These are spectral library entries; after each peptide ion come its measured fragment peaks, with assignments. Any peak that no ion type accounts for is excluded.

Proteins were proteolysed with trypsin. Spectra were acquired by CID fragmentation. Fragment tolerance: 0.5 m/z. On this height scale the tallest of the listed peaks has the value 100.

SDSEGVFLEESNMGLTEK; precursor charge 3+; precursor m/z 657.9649
377.05	11	y3
547.28	20	y5 or b10^2
569.54	10	y10^2
575.25	20	b6
576.30	9	b6 isotope
625.83	8	y11^2
678.41	7	y6
699.52	100	y12^2
713.46	12	b13^2
798.55	19	b15^2
817.46	11	b8-H2O
835.47	7	b8
879.48	8	y8
885.70	16	y16^2
ID confidence: confident, 99%

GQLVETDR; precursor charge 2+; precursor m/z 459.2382
169.05	9	b2-NH3
186.06	31	b2
290.16	3	y2
299.14	39	b3
366.69	6	y6^2
370.26	8	a4
381.19	3	b4-NH3
391.21	12	y3
398.24	34	b4
450.54	71	precursor-H2O^2
520.28	67	y4
521.27	5	y4 isotope
527.39	7	b5
619.36	100	y5
620.46	5	y5 isotope
628.46	3	b6
732.41	88	y6
733.53	10	y6 isotope
ID confidence: confident, 99%

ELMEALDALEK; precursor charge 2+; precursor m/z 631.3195
215.15	5	a2
243.08	8	b2
258.23	2	y2-H2O
276.14	4	y2
356.14	33	b3-H2O
374.17	3	b3
389.26	7	y3
460.29	13	y4
485.23	18	b4-H2O
503.32	6	b4
510.28	36	y9^2
556.23	43	b5-H2O
574.19	10	b5
575.34	75	y5
622.04	14	precursor-H2O^2
669.26	20	b6-H2O
670.20	3	b6-H2O isotope
687.28	10	b6
688.45	71	y6
759.46	100	y7
760.30	5	y7 isotope
784.42	5	b7-H2O
802.36	5	b7
855.45	9	b8-H2O
888.48	49	y8
968.59	7	b9-H2O
986.59	5	b9
1019.56	44	y9
ID confidence: confident, 99%

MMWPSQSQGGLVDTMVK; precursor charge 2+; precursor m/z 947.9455
449.27	6	b3
478.37	6	y4
593.36	8	y5
692.30	4	y6
715.10	10	y14-H2O^2
724.01	92	y14^2
743.39	3	b6-H2O
761.37	5	b6
808.17	8	y15-H2O^2
817.08	100	y15^2
848.40	4	b7
862.59	4	y8
919.55	12	y9
920.55	6	y9 isotope
1030.58	2	y10-NH3
1047.66	6	y10
1116.60	7	y11-H2O
1117.62	15	y11-NH3
1118.65	6	y11-NH3 isotope
1134.60	15	y11
1135.72	6	y11 isotope
1203.61	3	b11
1245.66	4	y12-NH3
1262.77	4	y12
1302.67	4	b12
1349.66	4	y13
1350.82	2	y13 isotope
1446.75	43	y14
1447.81	22	y14 isotope
ID confidence: confident, 99%

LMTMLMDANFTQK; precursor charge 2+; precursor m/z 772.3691
328.19	6	b3-H2O
346.13	11	b3
376.15	15	y3
459.16	10	b4-H2O
477.21	8	b4
523.26	17	y4
562.23	5	a5
572.26	20	b5-H2O
590.23	20	b5
637.30	26	y5
650.40	20	y11^2
691.30	4	y6-NH3
703.40	13	b6-H2O
708.38	30	y6
709.41	4	y6 isotope
715.70	8	y12^2
721.31	16	b6
763.44	36	precursor-H2O^2
806.36	5	y7-NH3
823.39	65	y7
824.38	12	y7 isotope
836.29	14	b7
889.46	8	b8-H2O
907.38	11	b8
908.47	5	b8 isotope
937.45	4	y8-NH3
954.43	100	y8
955.48	28	y8 isotope
1021.49	8	b9
1067.48	40	y9
1068.48	11	y9 isotope
1150.48	5	b10-H2O
1151.52	6	b10-NH3
1168.52	17	b10
1169.61	5	b10 isotope
1198.64	15	y10
1269.59	5	b11
1299.63	25	y11
1300.63	8	y11 isotope
1397.65	7	b12
ID confidence: confident, 99%